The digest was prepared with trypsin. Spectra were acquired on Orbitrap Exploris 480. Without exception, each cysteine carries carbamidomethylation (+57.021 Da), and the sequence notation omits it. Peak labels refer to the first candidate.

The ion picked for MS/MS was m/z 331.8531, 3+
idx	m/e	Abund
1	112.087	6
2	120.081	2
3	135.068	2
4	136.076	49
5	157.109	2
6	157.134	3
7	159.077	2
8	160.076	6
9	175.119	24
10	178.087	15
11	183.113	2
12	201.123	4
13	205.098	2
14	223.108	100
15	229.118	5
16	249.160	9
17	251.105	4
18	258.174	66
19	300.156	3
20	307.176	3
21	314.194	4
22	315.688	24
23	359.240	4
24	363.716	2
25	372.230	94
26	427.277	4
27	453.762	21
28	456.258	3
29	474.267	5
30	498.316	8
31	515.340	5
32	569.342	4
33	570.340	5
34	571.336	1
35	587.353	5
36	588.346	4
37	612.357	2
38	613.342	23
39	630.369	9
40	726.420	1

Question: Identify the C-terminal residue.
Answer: R, that is, arginine.

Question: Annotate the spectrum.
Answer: 175.119 (y1+ +R); 515.340 (y4+ +AIR); 258.174 (y4++); 630.369 (y5+ +D); 315.688 (y5++); 372.230 (y6++ +I); 453.762 (y7++ +Y); 251.105 (b2+ +SY); 157.109 (y1-H2O+); 314.194 (y2-NH3+); 427.277 (y3-NH3+); 498.316 (y4-NH3+); 612.357 (y5-H2O+); 613.342 (y5-NH3+); 307.176 (y5-NH3++); 726.420 (y6-NH3+); 363.716 (y6-NH3++); 223.108 (a2+); 201.123 (int. ID-CO); 229.118 (int. ID); 300.156 (int. IDA); 456.258 (int. DAIR); 112.087 (imm R-NH3); 136.076 (imm Y)

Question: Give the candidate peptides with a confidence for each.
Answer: SYIDAIRR
How sure: 0.99

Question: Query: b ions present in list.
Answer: b2.